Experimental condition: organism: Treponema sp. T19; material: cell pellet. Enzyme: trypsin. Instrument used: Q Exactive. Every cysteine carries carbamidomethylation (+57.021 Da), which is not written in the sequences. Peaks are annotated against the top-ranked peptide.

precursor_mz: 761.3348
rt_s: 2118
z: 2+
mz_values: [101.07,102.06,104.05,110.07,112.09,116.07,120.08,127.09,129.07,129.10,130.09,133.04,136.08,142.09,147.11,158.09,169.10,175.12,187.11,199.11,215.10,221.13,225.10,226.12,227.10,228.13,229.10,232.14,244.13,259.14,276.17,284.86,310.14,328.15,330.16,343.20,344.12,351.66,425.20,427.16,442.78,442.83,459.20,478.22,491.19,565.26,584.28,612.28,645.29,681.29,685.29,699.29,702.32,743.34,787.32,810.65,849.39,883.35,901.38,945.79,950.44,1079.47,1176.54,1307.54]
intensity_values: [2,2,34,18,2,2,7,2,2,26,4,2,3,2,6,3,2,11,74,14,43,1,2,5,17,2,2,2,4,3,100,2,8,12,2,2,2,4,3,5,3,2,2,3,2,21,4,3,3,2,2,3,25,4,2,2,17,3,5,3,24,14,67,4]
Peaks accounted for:
102.06	imm(E)
104.05	imm(M)
110.07	imm(H)
112.09	imm(R-NH3)
120.08	imm(F)
158.09	y1-NH3+
175.12	y1+
187.11	a2+
199.11	int PE-CO
215.10	b2+
225.10	int HS
227.10	int PE
259.14	y2-NH3+
276.17	y2+
310.14	int PET-H2O
328.15	int PET
351.66	y6++
425.20	y7++
427.16	int HSSD
478.22	y4+
565.26	y5+
612.28	int PETFH
645.29	y11-H2O++
685.29	y6-NH3+
702.32	y6+
849.39	y7+
950.44	y8+
1079.47	y9+
1176.54	y10+
Hits:
  DVMPETFHSSDTR, 90%
Modifications: none; Molecular formula: C63H96N18O24S; Error: -1.0 ppm; Cleavages seen: 10 of 12; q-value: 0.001; Protein: Aminopeptidase (HMPREF9195_01601, A0AA87NSB9); Order not fixed by the main ion series: D1-V2, S10-D11